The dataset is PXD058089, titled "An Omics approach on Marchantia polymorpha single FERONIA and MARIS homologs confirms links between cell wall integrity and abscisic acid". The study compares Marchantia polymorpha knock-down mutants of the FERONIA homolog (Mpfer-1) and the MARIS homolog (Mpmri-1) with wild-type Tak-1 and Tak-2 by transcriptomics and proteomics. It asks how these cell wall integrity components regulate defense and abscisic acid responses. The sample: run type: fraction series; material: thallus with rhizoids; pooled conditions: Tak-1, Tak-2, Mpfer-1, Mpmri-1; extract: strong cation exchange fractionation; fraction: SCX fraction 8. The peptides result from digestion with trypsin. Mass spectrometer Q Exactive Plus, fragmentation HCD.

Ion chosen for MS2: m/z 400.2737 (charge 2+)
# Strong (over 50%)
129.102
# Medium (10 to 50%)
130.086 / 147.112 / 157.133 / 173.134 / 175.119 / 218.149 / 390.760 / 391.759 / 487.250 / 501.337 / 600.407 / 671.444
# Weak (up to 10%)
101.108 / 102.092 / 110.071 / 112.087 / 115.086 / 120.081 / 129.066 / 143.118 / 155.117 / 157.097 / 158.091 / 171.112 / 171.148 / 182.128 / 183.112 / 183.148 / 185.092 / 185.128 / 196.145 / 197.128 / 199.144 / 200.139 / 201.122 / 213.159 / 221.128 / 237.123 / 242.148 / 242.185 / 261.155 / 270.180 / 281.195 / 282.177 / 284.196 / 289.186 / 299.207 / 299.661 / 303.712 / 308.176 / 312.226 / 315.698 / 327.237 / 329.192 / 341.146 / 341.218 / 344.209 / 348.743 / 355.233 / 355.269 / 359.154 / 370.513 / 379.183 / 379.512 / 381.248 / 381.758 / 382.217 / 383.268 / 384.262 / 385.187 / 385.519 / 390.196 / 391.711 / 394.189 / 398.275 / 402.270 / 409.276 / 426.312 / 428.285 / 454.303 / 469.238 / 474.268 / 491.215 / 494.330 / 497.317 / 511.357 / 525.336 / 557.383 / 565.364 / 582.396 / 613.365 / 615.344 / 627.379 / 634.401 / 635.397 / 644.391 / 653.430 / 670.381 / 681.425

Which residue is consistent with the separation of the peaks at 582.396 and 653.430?
Peak-to-peak difference 71.034; matches alanine (A), residue mass 71.037.

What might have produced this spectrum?
KAVVLAAK
Reliability: near certain

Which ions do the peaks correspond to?
ion	m/z
y1	147.112
y2	218.149
y3	289.186
y4	402.270
y5	501.337
y6	600.407
y7	671.444
b2	200.139
b3	299.207
b4	398.275
b5	511.357
b6	582.396
b7	653.430
y1-H2O	129.102
y1-NH3	130.086
y2-NH3	201.122
y4-H2O	384.262
b2-H2O	182.128
b2-NH3	183.112
b3-H2O	281.195
b3-NH3	282.177
b4-NH3	381.248
b5-NH3	494.330
b6-NH3	565.364
a1	101.108
prec-NH3++	391.759
internal-AV-CO	143.118
internal-LA-CO	157.133
internal-AV	171.112
internal-VV-CO	171.148
internal-LA	185.128
internal-VV	199.144
internal-VL	213.159
internal-AVV	270.180
internal-VLA	284.196
internal-VVL	312.226
internal-VLAA	355.233

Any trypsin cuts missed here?
Uncut after K1; total 1.